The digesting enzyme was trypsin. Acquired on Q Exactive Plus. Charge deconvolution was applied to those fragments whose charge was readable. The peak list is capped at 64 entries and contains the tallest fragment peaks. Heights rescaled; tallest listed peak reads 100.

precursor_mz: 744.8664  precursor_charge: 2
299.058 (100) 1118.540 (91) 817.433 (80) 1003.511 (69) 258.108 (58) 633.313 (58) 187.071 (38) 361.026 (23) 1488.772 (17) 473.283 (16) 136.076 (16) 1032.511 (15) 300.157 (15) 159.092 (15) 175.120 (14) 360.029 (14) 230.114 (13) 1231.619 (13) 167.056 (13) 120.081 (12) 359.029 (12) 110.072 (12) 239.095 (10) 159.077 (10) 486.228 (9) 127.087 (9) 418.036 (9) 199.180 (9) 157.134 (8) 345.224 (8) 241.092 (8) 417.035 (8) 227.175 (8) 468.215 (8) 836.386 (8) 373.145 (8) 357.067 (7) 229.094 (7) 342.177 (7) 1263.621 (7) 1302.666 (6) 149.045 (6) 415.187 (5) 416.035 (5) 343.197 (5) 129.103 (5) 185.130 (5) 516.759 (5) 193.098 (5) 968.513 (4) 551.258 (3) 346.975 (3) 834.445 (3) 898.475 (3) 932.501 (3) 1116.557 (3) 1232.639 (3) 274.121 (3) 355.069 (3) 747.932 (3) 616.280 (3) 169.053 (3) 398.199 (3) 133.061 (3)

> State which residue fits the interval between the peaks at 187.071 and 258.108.
Measured gap 71.037 versus residue mass 71.037: a match to alanine (A).

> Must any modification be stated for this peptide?
Yes, this peptide carries carbamidomethylation on C9.

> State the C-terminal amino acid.
That is arginine (R).

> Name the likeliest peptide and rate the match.
GEALDWAIC(cam)GAGLR
Probability: 0.99

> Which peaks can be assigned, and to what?
175.120 (y1); 345.224 (y3); 473.283 (y5); 633.313 (y6); 817.433 (y8); 1003.511 (y9); 1118.540 (y10); 1231.619 (y11); 1302.666 (y12); 187.071 (b2); 258.108 (b3); 616.280 (y6-NH3); 551.258 (y10-NH3²⁺); 159.077 (a2); 230.114 (a3); 157.134 (int. AL-CO); 185.130 (int. AL); 274.121 (int. IC(cam)); 300.157 (int. ALD); 159.092 (immonium W)

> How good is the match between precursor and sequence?
Expected m/z 744.8668; deviation -0.6 ppm.

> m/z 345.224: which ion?
Peak m/z 345.224 -> y3: the last 3 residues (GLR), charge 1+.